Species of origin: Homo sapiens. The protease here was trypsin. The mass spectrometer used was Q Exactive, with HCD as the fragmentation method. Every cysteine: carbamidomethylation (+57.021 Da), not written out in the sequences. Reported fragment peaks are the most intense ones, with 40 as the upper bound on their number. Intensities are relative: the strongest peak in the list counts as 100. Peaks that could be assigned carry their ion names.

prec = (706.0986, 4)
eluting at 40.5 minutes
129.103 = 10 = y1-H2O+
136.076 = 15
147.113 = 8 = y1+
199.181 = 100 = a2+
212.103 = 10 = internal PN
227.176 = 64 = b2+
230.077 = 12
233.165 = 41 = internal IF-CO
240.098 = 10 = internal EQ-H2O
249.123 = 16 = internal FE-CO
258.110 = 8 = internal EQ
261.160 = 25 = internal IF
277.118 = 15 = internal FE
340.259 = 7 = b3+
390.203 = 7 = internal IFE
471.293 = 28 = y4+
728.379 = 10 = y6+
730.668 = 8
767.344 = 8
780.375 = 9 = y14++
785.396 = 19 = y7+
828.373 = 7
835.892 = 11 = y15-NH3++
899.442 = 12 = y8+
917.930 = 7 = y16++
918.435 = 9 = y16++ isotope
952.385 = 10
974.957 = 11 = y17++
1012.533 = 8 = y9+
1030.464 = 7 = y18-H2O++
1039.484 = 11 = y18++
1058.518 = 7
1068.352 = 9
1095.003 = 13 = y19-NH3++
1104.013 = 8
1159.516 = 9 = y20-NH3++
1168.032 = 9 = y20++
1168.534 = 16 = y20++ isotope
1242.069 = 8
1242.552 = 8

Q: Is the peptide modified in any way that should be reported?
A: No modifications to list.

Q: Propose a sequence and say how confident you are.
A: IIIFEQENFQGHSHELNGPCPNLK
Certainty: confident, 99%

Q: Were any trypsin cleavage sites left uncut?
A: Zero missed sites.

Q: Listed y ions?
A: y1, y4, y6, y7, y8, y9, y14, y16, y17, y18 and y20.

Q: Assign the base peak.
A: Peak m/z 199.181 -> a2+: the first 2 residues (II), charge 1+, minus CO.

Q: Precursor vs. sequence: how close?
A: The mass error is 0.0 ppm, as the calculated m/z is 706.0986.